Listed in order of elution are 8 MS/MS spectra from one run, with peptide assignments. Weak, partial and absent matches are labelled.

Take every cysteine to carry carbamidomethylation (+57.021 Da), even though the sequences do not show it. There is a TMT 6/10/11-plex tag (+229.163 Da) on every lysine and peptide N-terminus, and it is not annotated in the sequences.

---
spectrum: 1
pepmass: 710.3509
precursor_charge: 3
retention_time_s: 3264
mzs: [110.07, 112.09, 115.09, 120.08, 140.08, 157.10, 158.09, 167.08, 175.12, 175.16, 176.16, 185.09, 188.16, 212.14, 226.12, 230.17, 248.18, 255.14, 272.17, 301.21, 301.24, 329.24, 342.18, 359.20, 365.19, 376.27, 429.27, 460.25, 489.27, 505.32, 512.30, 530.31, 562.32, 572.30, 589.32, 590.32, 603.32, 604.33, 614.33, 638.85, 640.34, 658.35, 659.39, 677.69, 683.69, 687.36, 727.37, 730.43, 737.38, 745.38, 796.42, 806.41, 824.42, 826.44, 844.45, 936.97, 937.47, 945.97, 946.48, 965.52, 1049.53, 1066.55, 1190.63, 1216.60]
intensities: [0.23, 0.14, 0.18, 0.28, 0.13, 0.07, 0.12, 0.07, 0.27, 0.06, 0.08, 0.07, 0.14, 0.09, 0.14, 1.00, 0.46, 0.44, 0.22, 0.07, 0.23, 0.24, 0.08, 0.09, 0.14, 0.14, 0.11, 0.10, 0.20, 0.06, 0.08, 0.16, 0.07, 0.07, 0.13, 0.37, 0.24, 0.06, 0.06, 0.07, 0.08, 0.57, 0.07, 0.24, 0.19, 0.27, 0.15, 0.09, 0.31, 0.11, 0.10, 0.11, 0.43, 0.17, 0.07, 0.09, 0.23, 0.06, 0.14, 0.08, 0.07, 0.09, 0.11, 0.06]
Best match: VCTFSPQRVS[Phospho]PTTSPR
Confidence: 99%
Explained intensity: 65%; Cleavages seen: 12 of 15; Protein: GAS2-like protein 1 (GAS2L1, Q99501)
What each peak is:
| m/z | ion |
|---|---|
| 112.09 | imm(R-17) |
| 120.08 | imm(F) |
| 157.10 | int(SP-28) |
| 158.09 | y1-17 |
| 167.08 | int(SP-18) |
| 175.12 | y1 |
| 185.09 | int(SP) |
| 226.12 | int(PQ) |
| 230.17 | cleaved tag |
| 255.14 | y2-17 |
| 272.17 | y2 |
| 301.24 | a1 |
| 329.24 | b1 |
| 342.18 | y3-17 |
| 359.20 | y3 |
| 460.25 | y4 |
| 489.27 | b2 |
| 562.32 | a3 |
| 572.30 | b3-18 |
| 590.32 | b3 |
| 603.32 | b8^2 |
| 604.33 | y11-98^2 |
| 640.34 | y6-18 |
| 658.35 | y6 |
| 677.69 | prec-98^3 |
| 687.36 | b10-98^2 |
| 727.37 | y7-98 |
| 737.38 | b4 |
| 796.42 | a5 |
| 806.41 | b5-18 |
| 824.42 | b5 |
| 826.44 | y8-98 |
| 1049.53 | b7 |

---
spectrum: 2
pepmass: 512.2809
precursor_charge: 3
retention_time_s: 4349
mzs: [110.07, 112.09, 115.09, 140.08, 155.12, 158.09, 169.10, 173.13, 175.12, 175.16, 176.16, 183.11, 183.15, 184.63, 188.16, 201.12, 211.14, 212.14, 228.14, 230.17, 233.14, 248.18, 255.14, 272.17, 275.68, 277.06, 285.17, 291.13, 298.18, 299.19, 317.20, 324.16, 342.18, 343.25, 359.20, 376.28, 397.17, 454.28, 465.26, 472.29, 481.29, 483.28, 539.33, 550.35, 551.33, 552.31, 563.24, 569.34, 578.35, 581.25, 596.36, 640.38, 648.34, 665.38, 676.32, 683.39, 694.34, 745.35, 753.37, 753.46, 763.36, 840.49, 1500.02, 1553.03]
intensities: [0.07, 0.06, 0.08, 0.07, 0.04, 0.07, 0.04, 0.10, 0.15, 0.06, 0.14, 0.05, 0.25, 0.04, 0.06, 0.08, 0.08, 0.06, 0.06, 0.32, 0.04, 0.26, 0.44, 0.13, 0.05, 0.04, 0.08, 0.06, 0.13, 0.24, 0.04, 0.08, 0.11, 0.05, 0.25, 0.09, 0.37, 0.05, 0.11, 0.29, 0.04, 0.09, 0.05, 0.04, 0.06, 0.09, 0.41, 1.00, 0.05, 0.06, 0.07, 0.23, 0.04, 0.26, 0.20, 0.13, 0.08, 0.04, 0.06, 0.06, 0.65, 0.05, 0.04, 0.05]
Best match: S[Phospho]PSLSLAPLSPR via the M+1 peak
Confidence: 99%
Explained intensity: 72%; Cleavages seen: 10 of 11; Protein: Connector enhancer of kinase suppressor of ras 1 (CNKSR1, Q969H4)
What each peak is:
| m/z | ion |
|---|---|
| 112.09 | imm(R-17) |
| 158.09 | y1-17 |
| 169.10 | int(AP) |
| 173.13 | int(SL-28) |
| 175.12 | y1 |
| 183.11 | int(SL-18) |
| 183.15 | int(PL-28) |
| 201.12 | int(SL) |
| 211.14 | int(PL) |
| 230.17 | cleaved tag |
| 255.14 | y2-17 |
| 272.17 | y2 |
| 285.17 | y5^2 |
| 298.18 | int(PSL) |
| 342.18 | y3-17 |
| 359.20 | y3 |
| 397.17 | b1 |
| 454.28 | y4-18 |
| 472.29 | y4 |
| 483.28 | b3-98 |
| 551.33 | y5-18 |
| 552.31 | y5-17 |
| 563.24 | b3-18 |
| 569.34 | y5 |
| 581.25 | b3 |
| 596.36 | b4-98 |
| 640.38 | y6 |
| 676.32 | b4-18 |
| 683.39 | b5-98 |
| 694.34 | b4 |
| 753.46 | y7 |
| 763.36 | b5-18 |
| 840.49 | y8 |

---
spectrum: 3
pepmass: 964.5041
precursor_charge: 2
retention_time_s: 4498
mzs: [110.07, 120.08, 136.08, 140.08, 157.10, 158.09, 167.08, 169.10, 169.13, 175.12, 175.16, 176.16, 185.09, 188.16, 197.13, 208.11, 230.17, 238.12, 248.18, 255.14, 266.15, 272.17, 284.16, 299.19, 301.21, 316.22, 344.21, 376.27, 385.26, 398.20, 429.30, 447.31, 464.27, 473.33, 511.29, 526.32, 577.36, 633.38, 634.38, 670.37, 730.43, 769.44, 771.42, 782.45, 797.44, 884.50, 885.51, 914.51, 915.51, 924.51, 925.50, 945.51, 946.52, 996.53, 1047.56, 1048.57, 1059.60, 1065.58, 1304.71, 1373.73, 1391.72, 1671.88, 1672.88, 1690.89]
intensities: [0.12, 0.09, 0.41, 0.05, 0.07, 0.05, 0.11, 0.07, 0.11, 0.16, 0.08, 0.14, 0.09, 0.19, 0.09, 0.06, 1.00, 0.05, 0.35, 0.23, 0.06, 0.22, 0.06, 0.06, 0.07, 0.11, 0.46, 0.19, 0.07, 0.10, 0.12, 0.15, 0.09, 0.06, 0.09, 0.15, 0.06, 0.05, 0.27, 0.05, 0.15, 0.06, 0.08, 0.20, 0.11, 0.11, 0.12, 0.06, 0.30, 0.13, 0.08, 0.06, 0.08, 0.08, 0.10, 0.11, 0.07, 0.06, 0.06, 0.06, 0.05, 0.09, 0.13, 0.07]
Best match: NLS[Phospho]GSTLYPVSNIPR via the M+1 peak
Confidence: 80%
Alternatives: NLSGS[Phospho]TLYPVSNIPR via the M+1 peak, probability 15%; NLSGST[Phospho]LYPVSNIPR via the M+1 peak, probability 5%
Positional isomers that this scan does not fully resolve.
Protein: DNA-binding protein RFX7 (RFX7, Q2KHR2)
What each peak is (first sequence):
| m/z | ion |
|---|---|
| 136.08 | imm(Y) |
| 158.09 | y1-17 |
| 175.12 | y1 |
| 230.17 | cleaved tag |
| 255.14 | y2-17 |
| 266.15 | int(PVS-18) |
| 272.17 | y2 |
| 284.16 | int(PVS) |
| 316.22 | a1 |
| 344.21 | b1 |
| 385.26 | y3 |
| 398.20 | int(PVSN) |
| 429.30 | a2 |
| 511.29 | int(PVSNI) |
| 526.32 | b3-98 |
| 670.37 | b5-98 |
| 771.42 | b6-98 |
| 782.45 | y7 |
| 884.50 | b7-98 |
| 885.51 | b7-98 iso1 |
| 945.51 | y8 |
| 946.52 | y8 iso1 |
| 1047.56 | b8-98 |
| 1048.57 | b8-98 iso1 |

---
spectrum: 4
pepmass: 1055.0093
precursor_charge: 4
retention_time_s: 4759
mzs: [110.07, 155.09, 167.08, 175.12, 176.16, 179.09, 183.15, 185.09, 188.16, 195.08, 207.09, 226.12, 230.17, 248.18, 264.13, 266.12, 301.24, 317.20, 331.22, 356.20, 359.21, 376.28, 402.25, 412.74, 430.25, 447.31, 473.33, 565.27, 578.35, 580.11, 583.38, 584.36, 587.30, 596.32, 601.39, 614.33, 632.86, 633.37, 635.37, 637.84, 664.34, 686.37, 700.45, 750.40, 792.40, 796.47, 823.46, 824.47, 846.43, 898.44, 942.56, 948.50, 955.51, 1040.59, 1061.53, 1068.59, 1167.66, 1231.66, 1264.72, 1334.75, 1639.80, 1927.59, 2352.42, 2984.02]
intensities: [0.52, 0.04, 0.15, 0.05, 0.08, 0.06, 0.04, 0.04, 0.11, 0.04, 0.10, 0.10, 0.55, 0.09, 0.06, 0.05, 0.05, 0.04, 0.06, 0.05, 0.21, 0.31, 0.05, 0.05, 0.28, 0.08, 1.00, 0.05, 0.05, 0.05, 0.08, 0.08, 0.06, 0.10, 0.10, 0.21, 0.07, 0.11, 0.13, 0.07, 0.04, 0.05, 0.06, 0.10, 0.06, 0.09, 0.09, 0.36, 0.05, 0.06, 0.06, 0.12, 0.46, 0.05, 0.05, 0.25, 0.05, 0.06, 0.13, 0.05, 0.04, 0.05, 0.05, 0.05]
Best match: EAPSPLMIHS[Phospho]PQMSQFQSLTHQS[Phospho]PPQQNVQPK via the M+1 peak
Confidence: 50%
Alternatives: EAPSPLMIHS[Phospho]PQMS[Phospho]QFQSLTHQSPPQQNVQPK via the M+1 peak, probability 15%; EAPSPLMIHS[Phospho]PQMSQFQS[Phospho]LTHQSPPQQNVQPK via the M+1 peak, probability 15%; EAPSPLMIHS[Phospho]PQMSQFQSLT[Phospho]HQSPPQQNVQPK via the M+1 peak, probability 10%
Positional isomers that this scan does not fully resolve.
Protein: Bromodomain-containing protein 4 (BRD4, O60885)
What each peak is (first sequence):
| m/z | ion |
|---|---|
| 110.07 | imm(H) |
| 167.08 | int(PS-18) |
| 185.09 | int(PS) |
| 226.12 | int(PQ) |
| 230.17 | cleaved tag |
| 266.12 | int(HQ) |
| 331.22 | a1 |
| 359.21 | b1 |
| 376.28 | y1 |
| 402.25 | a2 |
| 430.25 | b2 |
| 473.33 | y2 |
| 565.27 | int(PPQQN) |
| 583.38 | y3-18 |
| 584.36 | y3-17 |
| 596.32 | b4-18 |
| 601.39 | y3 |
| 614.33 | b4 |
| 632.86 | y9^2 |
| 633.37 | y9^2 iso1 |
| 637.84 | b10-98^2 |
| 664.34 | int(PPQQNV) |
| 700.45 | y4 |
| 750.40 | b12-98^2 |
| 796.47 | a6 |
| 824.47 | b6 |
| 942.56 | y6 |
| 955.51 | b7 |
| 1040.59 | a8 |
| 1068.59 | b8 |
| 1167.66 | y8 |
| 1264.72 | y9 |

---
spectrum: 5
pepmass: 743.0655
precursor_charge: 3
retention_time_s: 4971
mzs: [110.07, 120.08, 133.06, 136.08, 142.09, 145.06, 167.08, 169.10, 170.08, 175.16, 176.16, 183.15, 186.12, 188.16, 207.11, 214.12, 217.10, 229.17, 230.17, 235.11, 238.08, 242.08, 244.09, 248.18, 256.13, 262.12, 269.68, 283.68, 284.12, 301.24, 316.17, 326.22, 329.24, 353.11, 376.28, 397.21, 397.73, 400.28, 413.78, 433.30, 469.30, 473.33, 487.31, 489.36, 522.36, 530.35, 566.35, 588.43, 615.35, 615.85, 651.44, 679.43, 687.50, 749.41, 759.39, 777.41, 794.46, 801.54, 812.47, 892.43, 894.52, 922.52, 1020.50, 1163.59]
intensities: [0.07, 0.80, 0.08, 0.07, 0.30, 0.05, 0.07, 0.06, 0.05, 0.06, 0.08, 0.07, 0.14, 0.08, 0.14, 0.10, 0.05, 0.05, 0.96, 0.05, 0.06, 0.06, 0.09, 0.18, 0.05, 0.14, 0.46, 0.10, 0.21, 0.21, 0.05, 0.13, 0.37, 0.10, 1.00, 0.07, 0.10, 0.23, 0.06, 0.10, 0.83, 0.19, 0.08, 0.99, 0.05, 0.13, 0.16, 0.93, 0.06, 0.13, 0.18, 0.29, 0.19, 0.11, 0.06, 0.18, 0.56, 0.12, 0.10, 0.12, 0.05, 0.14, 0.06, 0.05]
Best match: VAS[Phospho]PLDQN[Deamidated]GSFNVVIK
Confidence: 60%
Alternatives: VAS[Phospho]PLDQNGSFNVVIK via the M+1 peak, probability 30%
The 1 Da shift has two readings: isotope or deamidation.
Protein: MAX gene-associated protein (MGA, Q8IWI9)
What each peak is (first sequence):
| m/z | ion |
|---|---|
| 120.08 | imm(F) |
| 145.06 | int(GS) |
| 186.12 | int(NV-28) |
| 207.11 | int(SF-28) |
| 214.12 | int(NV) |
| 217.10 | int(SF-18) |
| 230.17 | cleaved tag |
| 235.11 | int(SF) |
| 244.09 | int(DQ) |
| 262.12 | int(FN) |
| 301.24 | a1 |
| 329.24 | b1 |
| 376.28 | y1 |
| 400.28 | b2 |
| 469.30 | b3-98 |
| 489.36 | y2 |
| 566.35 | b4-98 |
| 588.43 | y3 |
| 679.43 | b5-98 |
| 687.50 | y4 |
| 749.41 | a5 |
| 759.39 | b5-18 |
| 777.41 | b5 |
| 794.46 | b6-98 |
| 801.54 | y5 |
| 892.43 | b6 |
| 922.52 | b7-98 |
| 1020.50 | b7 |

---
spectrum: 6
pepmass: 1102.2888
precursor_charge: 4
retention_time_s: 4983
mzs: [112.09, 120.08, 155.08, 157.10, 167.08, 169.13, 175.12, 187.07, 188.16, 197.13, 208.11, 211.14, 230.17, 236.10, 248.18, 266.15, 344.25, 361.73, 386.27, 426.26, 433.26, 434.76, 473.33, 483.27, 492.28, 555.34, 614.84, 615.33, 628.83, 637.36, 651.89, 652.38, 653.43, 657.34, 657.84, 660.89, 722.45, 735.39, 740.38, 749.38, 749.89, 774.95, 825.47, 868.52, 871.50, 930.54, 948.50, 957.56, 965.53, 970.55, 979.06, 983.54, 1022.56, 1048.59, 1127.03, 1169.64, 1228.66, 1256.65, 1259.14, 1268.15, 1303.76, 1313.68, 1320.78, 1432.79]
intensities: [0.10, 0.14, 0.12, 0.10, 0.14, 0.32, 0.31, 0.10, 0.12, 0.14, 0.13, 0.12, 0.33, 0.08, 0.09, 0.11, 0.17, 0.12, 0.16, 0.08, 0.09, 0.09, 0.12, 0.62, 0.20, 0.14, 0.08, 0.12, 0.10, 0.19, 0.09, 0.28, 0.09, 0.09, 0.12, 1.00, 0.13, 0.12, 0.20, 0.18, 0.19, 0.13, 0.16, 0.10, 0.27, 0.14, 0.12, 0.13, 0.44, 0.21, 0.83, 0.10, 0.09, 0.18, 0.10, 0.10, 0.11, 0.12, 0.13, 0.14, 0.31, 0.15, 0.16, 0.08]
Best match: RGPLSQN[Deamidated]GSFGPS[Phospho]PVS[Phospho]GGECSPPLTVEPPVRPLSATLNR via the M+1 peak
Confidence: 75%
Alternatives: RGPLSQNGSFGPS[Phospho]PVSGGECS[Phospho]PPLTVEPPVRPLSATLNR via the M+2 peak, probability 10%
Protein: Transport and Golgi organization protein 1 homolog (MIA3, Q5JRA6)
What each peak is (first sequence):
| m/z | ion |
|---|---|
| 112.09 | imm(R-17) |
| 120.08 | imm(F) |
| 155.08 | int(GP) |
| 169.13 | int(PV-28) |
| 175.12 | y1 |
| 187.07 | int(GE) |
| 197.13 | int(PV) |
| 211.14 | int(PL) |
| 230.17 | cleaved tag |
| 361.73 | b5-18^2 |
| 386.27 | b1 |
| 426.26 | b2-17 |
| 434.76 | b6^2 |
| 483.27 | b7-18^2 |
| 492.28 | b7^2 |
| 628.83 | b10-18^2 |
| 637.36 | int(PPLTVE) |
| 651.89 | y12-18^2 |
| 652.38 | y12-17^2 |
| 653.43 | b4 |
| 657.34 | b11-18^2 |
| 657.84 | b11-18^2 iso1 |
| 660.89 | y12^2 |
| 722.45 | b5-18 |
| 749.38 | b13-98^2 |
| 749.89 | b13-98^2 iso1 |
| 774.95 | y14^2 |
| 825.47 | y15^2 |
| 868.52 | b6 |
| 871.50 | y8 |
| 930.54 | y17^2 |
| 965.53 | b7-18 |
| 970.55 | y18-17^2 |
| 979.06 | y18^2 |
| 983.54 | b7 |
| 1256.65 | b10-18 |
| 1303.76 | y12-17 |
| 1313.68 | b11-18 |
| 1320.78 | y12 |
| 1432.79 | y13-17 |

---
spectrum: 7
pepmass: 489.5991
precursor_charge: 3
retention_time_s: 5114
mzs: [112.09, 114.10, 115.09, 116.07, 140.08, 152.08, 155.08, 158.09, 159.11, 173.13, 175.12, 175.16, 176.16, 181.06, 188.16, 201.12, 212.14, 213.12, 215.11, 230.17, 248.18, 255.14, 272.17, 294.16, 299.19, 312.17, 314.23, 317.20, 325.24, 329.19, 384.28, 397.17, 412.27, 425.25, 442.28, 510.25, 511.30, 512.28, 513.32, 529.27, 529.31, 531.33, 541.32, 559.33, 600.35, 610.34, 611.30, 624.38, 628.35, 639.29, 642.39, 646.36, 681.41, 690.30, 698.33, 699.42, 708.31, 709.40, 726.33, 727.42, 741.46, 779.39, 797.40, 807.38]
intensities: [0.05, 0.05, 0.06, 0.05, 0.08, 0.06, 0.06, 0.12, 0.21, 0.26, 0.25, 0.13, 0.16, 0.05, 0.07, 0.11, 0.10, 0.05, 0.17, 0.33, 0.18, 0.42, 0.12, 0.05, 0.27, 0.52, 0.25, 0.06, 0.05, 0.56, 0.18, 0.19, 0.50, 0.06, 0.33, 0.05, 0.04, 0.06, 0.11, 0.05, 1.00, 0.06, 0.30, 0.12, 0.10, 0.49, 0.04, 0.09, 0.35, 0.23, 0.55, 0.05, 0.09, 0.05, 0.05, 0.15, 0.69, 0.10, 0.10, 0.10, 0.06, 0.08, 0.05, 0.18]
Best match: S[Phospho]LESVLSLGPR
Confidence: 99%
Explained intensity: 67%; Cleavages seen: 10 of 10; Protein: Non-receptor tyrosine-protein kinase TNK1 (TNK1, Q13470)
What each peak is:
| m/z | ion |
|---|---|
| 112.09 | imm(R-17) |
| 155.08 | int(GP) |
| 158.09 | y1-17 |
| 173.13 | int(LS-28) |
| 175.12 | y1 |
| 201.12 | int(LS) |
| 230.17 | cleaved tag |
| 255.14 | y2-17 |
| 272.17 | y2 |
| 312.17 | y3-17 |
| 329.19 | y3 |
| 397.17 | b1 |
| 412.27 | b2-98 |
| 425.25 | y4-17 |
| 442.28 | y4 |
| 510.25 | b2 |
| 511.30 | y5-18 |
| 512.28 | y5-17 |
| 529.31 | y5 |
| 541.32 | b3-98 |
| 611.30 | a3 |
| 624.38 | y6-18 |
| 628.35 | b4-98 |
| 639.29 | b3 |
| 642.39 | y6 |
| 698.33 | a4 |
| 708.31 | b4-18 |
| 726.33 | b4 |
| 727.42 | b5-98 |
| 741.46 | y7 |
| 807.38 | b5-18 |

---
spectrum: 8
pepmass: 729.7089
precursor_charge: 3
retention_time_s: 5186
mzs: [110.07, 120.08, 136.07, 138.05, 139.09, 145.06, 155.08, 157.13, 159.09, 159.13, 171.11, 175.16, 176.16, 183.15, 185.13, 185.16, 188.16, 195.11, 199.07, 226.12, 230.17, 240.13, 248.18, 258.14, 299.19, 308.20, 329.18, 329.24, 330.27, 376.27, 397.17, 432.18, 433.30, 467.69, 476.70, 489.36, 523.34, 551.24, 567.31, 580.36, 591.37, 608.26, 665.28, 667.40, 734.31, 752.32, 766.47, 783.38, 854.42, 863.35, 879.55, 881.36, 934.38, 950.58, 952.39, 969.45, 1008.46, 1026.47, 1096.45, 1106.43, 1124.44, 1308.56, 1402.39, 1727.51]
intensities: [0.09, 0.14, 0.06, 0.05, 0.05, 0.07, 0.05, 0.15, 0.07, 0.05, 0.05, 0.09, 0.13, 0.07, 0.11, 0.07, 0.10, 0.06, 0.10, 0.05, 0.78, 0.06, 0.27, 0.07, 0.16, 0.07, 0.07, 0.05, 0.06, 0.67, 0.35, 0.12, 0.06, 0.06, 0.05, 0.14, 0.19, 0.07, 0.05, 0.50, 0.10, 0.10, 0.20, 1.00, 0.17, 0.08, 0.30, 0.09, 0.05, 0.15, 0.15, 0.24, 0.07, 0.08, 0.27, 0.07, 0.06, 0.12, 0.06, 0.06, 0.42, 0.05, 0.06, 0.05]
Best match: S[Phospho]PGGGSEAN[Deamidated]GLALVSGFK
Confidence: 90%
Explained intensity: 73%; Cleavages seen: 15 of 17; Protein: Tight junction protein ZO-3 (TJP3, O95049)
What each peak is:
| m/z | ion |
|---|---|
| 120.08 | imm(F) |
| 145.06 | int(GS) |
| 155.08 | int(PG) |
| 157.13 | int(LA-28) |
| 171.11 | int(GL) |
| 185.13 | int(LA) |
| 230.17 | cleaved tag |
| 376.27 | y1 |
| 397.17 | b1 |
| 523.34 | y2 |
| 551.24 | b3 |
| 567.31 | b5-98 |
| 580.36 | y3 |
| 608.26 | b4 |
| 665.28 | b5 |
| 667.40 | y4 |
| 734.31 | b6-18 |
| 752.32 | b6 |
| 766.47 | y5 |
| 783.38 | b7-98 |
| 854.42 | b8-98 |
| 863.35 | b7-18 |
| 879.55 | y6 |
| 881.36 | b7 |
| 934.38 | b8-18 |
| 950.58 | y7 |
| 952.39 | b8 |
| 969.45 | b9-98 |
| 1026.47 | b10-98 |
| 1096.45 | a10 |
| 1106.43 | b10-18 |
| 1124.44 | b10 |
| 1308.56 | b12 |

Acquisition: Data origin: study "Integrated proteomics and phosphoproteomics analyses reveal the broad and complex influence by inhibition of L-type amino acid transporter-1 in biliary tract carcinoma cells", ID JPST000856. Species sampled: Homo sapiens. Recorded for this sample: strain: KKU-213; material: biliary tract cancer cells; extract: IMAC phosphopeptide enrichment. Proteolysis: trypsin. What were the spectra measured on? Q Exactive.